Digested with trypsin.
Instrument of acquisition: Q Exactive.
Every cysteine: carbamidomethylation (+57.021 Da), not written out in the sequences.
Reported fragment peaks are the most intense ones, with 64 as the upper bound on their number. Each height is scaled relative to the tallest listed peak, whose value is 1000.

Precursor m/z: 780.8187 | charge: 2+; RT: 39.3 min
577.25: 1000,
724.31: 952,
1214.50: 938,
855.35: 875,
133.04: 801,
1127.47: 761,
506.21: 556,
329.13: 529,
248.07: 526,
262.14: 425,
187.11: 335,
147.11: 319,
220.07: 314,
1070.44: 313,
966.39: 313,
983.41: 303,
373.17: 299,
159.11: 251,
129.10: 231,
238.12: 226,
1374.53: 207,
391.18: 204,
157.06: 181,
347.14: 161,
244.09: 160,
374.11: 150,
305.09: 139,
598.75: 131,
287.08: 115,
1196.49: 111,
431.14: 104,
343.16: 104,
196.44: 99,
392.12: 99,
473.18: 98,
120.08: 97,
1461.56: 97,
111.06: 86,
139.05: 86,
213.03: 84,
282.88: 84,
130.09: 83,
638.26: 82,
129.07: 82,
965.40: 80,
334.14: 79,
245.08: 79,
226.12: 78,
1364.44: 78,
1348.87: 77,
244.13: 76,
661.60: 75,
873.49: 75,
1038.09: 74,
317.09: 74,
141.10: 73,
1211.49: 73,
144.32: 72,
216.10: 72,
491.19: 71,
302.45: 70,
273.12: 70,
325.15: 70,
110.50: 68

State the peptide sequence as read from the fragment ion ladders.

The uncharged mass of the precursor at m/z 780.8187 (2+) is 1559.623 Da.

y ladder as read from the C-terminus, with water plus a proton (19.018) as the base:
y1 147.11: +128.09 = K
y2 262.14: +115.03 = D
y3 391.18: +129.04 = E
y4 506.21: +115.03 = D
y5 577.25: +71.04 = A
y6 724.31: +147.06 = F
y7 855.35: +131.04 = M
y8 983.41: +128.06 = Q
y9 1070.44: +87.03 = S
y10 1127.47: +57.03 = G
y11 1214.50: +87.03 = S
y12 1374.53: +160.03 = C(+57.02)
y13 1461.56: +87.03 = S
The whole peptide (MH+) lies 99.07 above the last y ion, matching V

b ladder from the N-terminus, baseline proton = 1.007:
b2 187.11: +186.10 = tentatively S + V, order unknown
b3 347.14: +160.03 = C(+57.02)
b5 491.19: +144.05 = tentatively G + S, order unknown

Peptide matched to the spectrum: VSCSGSQMFADEDK, computed mass 1559.623 Da.

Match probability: 99%
Fragment assignments: 120.08 [Imm-F], 129.10 [y1-H2O], 130.09 [y1-NH3], 133.04 [Imm-C(cam)], 147.11 [y1], 159.11 [a2], 187.11 [b2], 216.10 [int SQ], 220.07 [int SC-CO], 244.13 [y2-H2O], 245.08 [int DE], 248.07 [int SC], 262.14 [y2], 273.12 [int GSQ], 287.08 [int CSG-H2O], 305.09 [int CSG], 329.13 [b3-H2O], 334.14 [int FAD], 347.14 [b3], 373.17 [y3-H2O], 391.18 [y3], 392.12 [int SCSG], 431.14 [int ADED], 473.18 [b5-H2O], 491.19 [b5], 506.21 [y4], 577.25 [y5], 598.75 [y11-H2O++], 724.31 [y6], 855.35 [y7], 965.40 [y8-H2O], 966.39 [b9-H2O], 983.41 [y8], 1070.44 [y9], 1127.47 [y10], 1196.49 [y11-H2O], 1214.50 [y11], 1374.53 [y12], 1461.56 [y13]